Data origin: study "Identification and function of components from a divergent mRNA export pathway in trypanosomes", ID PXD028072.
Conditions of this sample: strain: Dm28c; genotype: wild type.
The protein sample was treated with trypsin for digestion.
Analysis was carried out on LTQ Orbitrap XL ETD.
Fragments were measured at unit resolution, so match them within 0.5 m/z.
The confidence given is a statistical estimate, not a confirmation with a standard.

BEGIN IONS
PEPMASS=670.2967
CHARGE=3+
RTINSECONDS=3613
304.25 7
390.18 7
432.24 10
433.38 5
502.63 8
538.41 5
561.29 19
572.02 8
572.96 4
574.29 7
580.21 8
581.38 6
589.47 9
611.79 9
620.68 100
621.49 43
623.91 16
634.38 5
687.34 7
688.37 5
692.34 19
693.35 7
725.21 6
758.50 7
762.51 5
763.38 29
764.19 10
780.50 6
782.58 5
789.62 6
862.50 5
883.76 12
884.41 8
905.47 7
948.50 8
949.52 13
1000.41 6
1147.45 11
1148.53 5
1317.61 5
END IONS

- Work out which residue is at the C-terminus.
  Arginine (R)

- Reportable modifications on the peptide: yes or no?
  No modification to report.

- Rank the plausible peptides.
  ELPLDDDSDFVAMEQER (confidence 0.99)

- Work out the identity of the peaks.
  y2 304.25
y3 432.24
y4 561.29
b10++ 574.29
b11++ 623.91
y5 692.34
y5 isotope 693.35
y6 763.38
y6 isotope 764.19
b14++ 789.62
y7 862.50
y15++ 883.76
b9 1000.41
b10 1147.45
b10 isotope 1148.53
b12 1317.61

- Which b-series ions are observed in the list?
  b9, b10, b11, b12 and b14.

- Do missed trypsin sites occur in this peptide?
  Zero missed sites.

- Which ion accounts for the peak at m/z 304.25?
  The ion observed at m/z 304.25 is y2. It represents the last 2 residues (ER), charge 1+.

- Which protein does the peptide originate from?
  Putative calpain cysteine peptidase (C3747_9g251, A0A2V2XFM0), residues 2288 to 2304 (shared; other genes: 12).